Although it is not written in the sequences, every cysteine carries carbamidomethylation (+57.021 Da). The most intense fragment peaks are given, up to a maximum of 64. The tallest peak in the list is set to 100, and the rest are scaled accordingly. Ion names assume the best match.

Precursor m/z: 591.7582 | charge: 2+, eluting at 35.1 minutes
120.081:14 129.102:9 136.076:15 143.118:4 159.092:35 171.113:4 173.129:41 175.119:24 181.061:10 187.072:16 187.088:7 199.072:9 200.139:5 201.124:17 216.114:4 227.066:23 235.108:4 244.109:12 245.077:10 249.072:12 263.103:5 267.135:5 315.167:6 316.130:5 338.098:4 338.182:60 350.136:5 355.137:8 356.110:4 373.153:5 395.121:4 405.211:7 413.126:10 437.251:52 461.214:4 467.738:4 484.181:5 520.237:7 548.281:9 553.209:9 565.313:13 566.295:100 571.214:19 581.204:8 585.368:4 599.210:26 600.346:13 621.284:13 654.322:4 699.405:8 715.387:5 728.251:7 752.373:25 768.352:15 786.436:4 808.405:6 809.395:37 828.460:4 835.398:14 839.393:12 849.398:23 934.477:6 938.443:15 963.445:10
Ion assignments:
y1 +R 175.119
y2 +Y 338.182
y3 +V 437.251
y4 +Q[+0.9840] 566.295
y5 +W 752.373
y6 +G 809.395
y7 +E 938.443
b2 +ED 245.077
y4-18 548.281
y7-17(2+) 461.214
b2-18 227.066
b3-18 356.110
b4-18 413.126
b5-18 599.210
b6-18 728.251
internal EG 187.072
internal GW-28 216.114
internal GW 244.109
internal WQ[+0.9840] 316.130
internal EGW 373.153
Y immonium 136.076
W immonium 159.092
Proposed peptide: EDEGWQ[+0.9840]VYR - 99%
Monoisotopic mass: 1181.4989 Da | Share of listed intensity explained: 56% | Cleavages seen: 7 of 8 | Order not shown by the fragments: E1-D2

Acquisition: Species of origin: Homo sapiens. The protease used was trypsin. The technique used to fragment the peptides was HCD.